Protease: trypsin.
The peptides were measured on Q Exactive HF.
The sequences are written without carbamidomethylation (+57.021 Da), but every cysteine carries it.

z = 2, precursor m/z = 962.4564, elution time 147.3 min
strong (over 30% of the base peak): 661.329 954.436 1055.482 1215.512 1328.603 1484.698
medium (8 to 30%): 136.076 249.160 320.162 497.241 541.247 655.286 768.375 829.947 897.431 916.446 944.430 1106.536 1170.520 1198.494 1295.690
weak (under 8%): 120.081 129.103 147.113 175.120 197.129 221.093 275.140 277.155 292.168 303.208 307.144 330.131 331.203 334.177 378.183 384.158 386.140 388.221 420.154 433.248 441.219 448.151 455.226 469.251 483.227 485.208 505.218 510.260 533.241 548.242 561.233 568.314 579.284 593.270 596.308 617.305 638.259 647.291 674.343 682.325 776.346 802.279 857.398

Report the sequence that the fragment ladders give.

Neutral precursor mass: 1922.898 Da, from m/z 962.4564 at charge 2+.

The y ladder begins at 19.018 (water plus a proton) and is read from the C-terminus:
y1 147.113: +128.095 = K
y2 307.144: +160.031 = C(+57.02)
y3 378.183: +71.039 = A
y4 541.247: +163.064 = Y
y5 655.286: +114.039 = N
y6 768.375: +113.089 = L/I
y? 954.436: +186.061 = a mass that would fit W, or A + D, or E + G
y? 1055.482: +101.046 = T
y? 1215.512: +160.030 = C(+57.02)
y? 1328.603: +113.091 = L/I
y? 1484.698: +156.095 = a mass that would fit R, or G + V
From the last y ion to the whole peptide (MH+): 439.21 = an unread stretch

b series read N-terminus first; origin at a proton (1.007):
b2 277.155: +276.148 = a mass that would fit L/I + Y
b4 497.241: +220.086 = a mass that would fit G + Y
b5 596.308: +99.067 = V

The complement of y 1484.698 lies 163.06 from b 277.155: Y
The complement of y 1484.698 lies 57.03 from b 497.241: G

Sequence with mass gaps: [276.148]YGVLCT[186.061]LNYACK. I and L are not distinguished.

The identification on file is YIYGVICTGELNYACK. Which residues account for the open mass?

YI accounts for the 276.148 gap (calc. 276.147).
GE accounts for the 186.061 gap (calc. 186.064).
Total: 1922.891 Da calculated, 1922.898 Da from the precursor.

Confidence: 99%
Fragment matches: 147.113 = y1; 307.144 = y2; 378.183 = y3; 541.247 = y4; 655.286 = y5; 768.375 = y6; 954.436 = y8; 1055.482 = y9; 1215.512 = y10; 1328.603 = y11; 1484.698 = y13; 277.155 = b2; 497.241 = b4; 596.308 = b5; 129.103 = y1-H2O; 638.259 = y5-NH3; 1198.494 = y10-NH3; 249.160 = a2; 568.314 = a5; 221.093 = internal YG; 320.162 = internal YGV; 334.177 = internal IYG; 433.248 = internal IYGV; 448.151 = internal CTGE; 136.076 = immonium Y